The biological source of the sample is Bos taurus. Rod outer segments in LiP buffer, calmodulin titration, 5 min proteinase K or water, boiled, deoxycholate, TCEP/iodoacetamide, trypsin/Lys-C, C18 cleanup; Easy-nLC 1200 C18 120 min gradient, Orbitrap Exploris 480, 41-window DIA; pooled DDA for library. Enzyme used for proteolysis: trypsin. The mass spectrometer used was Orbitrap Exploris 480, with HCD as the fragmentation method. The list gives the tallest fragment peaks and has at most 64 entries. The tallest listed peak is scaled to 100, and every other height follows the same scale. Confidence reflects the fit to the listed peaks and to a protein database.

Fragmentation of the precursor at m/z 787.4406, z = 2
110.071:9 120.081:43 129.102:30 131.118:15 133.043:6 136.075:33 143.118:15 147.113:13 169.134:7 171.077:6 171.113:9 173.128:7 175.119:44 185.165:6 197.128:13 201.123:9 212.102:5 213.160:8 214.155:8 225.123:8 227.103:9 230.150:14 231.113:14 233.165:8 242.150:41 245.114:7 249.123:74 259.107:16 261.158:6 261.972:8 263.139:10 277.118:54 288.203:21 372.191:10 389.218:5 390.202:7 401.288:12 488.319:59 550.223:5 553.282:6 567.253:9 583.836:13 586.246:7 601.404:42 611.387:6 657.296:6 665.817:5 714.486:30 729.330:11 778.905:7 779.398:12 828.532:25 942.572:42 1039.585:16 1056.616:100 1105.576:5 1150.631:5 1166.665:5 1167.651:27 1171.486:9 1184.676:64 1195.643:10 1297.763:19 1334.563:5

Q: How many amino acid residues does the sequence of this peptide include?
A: Length: 13 residues.

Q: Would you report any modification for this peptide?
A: No modifications to list.

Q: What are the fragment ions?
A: 120.081 = imm. F, 173.128 = LS-CO internal, 175.119 = y_1, 201.123 = LS internal, 214.155 = LQ-CO internal, 233.165 = FL-CO internal, 242.150 = LQ internal, 249.123 = a_2, 259.107 = b_2-H2O, 261.158 = FL internal, 277.118 = b_2, 288.203 = y_2, 372.191 = b_3-H2O, 389.218 = FLQ internal, 390.202 = b_3, 401.288 = y_3, 488.319 = y_4, 583.836 = y_10-H2O^2, 601.404 = y_5, 714.486 = y_6, 828.532 = y_7, 942.572 = y_8, 1039.585 = y_9-NH3, 1056.616 = y_9, 1166.665 = y_10-H2O, 1167.651 = y_10-NH3, 1184.676 = y_10, 1297.763 = y_11

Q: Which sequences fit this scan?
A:
1) EFLQNNNLLSIIR (confidence 0.99)